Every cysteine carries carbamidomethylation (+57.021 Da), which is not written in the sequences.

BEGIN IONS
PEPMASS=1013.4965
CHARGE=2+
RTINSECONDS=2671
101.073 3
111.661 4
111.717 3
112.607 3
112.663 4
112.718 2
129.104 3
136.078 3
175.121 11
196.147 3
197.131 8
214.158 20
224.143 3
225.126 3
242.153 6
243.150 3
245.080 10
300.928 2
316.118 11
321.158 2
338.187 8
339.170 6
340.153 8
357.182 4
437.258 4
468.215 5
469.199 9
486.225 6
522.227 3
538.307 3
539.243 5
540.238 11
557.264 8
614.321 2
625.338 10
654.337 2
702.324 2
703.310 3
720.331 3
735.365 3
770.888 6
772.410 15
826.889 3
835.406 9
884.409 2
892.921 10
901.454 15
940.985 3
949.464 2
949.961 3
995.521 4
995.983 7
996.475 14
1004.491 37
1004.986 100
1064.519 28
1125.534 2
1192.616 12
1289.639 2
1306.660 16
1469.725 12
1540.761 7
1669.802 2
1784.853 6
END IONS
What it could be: {"QIDEAYNKYEFSTVYR": "confident, 99%"}
Mods: none | Cleavages seen: 15 of 15 | Protein's organism: Brochothrix thermosphacta | Measured neutral mass: 2024.978 Da
Explained peaks: 101.07 -> a1; 136.08 -> imm. Y; 175.12 -> y1; 214.16 -> a2; 224.14 -> b2-H2O; 225.13 -> b2-NH3; 242.15 -> b2; 243.15 -> internal NK; 245.08 -> internal DE; 316.12 -> internal DEA; 321.16 -> y2-NH3; 338.19 -> y2; 339.17 -> b3-H2O; 340.15 -> b3-NH3; 357.18 -> b3; 437.26 -> y3; 468.22 -> b4-H2O; 469.20 -> b4-NH3; 486.23 -> b4; 538.31 -> y4; 540.24 -> b5-NH3; 557.26 -> b5; 625.34 -> y5; 702.32 -> b6-H2O; 703.31 -> b6-NH3; 720.33 -> b6; 735.37 -> y11^2; 770.89 -> y12^2; 772.41 -> y6; 826.89 -> y13-NH3^2; 835.41 -> y13^2; 892.92 -> y14^2; 901.45 -> y7; 949.46 -> y15^2; 949.96 -> y15^2 iso1; 1004.49 -> precursor-H2O^2; 1004.99 -> precursor-NH3^2; 1064.52 -> y8; 1125.53 -> b9; 1192.62 -> y9; 1289.64 -> y10-NH3; 1306.66 -> y10; 1469.73 -> y11; 1540.76 -> y12; 1669.80 -> y13

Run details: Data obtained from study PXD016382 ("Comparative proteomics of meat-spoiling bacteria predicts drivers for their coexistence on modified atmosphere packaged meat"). Sample conditions: material: bacterial cells; medium: meat simulation medium; time: exponential growth phase. The digesting enzyme was trypsin. Which instrument and fragmentation? Q Exactive HF-X and HCD.